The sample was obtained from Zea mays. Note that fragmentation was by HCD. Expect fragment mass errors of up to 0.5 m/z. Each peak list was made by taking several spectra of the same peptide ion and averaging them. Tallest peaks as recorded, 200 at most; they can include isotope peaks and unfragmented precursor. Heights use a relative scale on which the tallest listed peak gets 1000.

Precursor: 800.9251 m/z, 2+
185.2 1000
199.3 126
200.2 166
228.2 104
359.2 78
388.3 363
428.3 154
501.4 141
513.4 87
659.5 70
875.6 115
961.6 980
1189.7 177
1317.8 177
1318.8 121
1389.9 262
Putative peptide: VIAENLSEDEIAGLK
Estimated confidence: probable
PTMs: none
Monoisotopic mass: 1599.8356 Da
Backbone bonds with an ion: 4 of 14
Assigned peaks:
185.2 a2
388.3 y4
501.4 y5
659.5 y12^2
961.6 y9
1317.8 y12
1318.8 y12 13C